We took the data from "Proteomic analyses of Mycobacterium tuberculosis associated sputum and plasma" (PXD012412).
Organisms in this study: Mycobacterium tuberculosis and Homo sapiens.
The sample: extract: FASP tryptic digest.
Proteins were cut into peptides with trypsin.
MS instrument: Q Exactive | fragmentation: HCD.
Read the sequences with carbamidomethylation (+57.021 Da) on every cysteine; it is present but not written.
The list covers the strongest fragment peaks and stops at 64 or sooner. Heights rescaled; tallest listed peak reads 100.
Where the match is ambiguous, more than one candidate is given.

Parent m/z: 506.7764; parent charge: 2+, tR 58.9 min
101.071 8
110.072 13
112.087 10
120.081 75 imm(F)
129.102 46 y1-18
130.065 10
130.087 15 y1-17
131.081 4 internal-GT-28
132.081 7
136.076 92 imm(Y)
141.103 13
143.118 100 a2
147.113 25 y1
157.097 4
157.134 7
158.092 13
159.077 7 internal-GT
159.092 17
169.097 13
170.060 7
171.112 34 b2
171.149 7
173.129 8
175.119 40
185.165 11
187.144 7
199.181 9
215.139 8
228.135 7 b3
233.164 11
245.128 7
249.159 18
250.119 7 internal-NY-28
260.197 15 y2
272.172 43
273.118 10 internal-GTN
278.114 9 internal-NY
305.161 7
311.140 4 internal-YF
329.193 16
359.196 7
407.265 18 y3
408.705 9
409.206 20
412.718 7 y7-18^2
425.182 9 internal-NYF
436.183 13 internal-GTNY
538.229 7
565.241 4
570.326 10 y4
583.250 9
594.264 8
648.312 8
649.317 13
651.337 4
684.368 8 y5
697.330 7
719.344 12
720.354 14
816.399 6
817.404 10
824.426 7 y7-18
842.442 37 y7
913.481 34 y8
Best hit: VAGTNYFIK
Certainty: 0.99
Other candidates: none
Mods: none | Monoisotopic mass: 1011.5389 Da | Mass error: -0.7 ppm | Share of listed intensity explained: 57% | Backbone bonds with an ion: 8 of 8 | Organism: Homo sapiens | Measured neutral mass: 1011.538 Da | Order taken from the database: none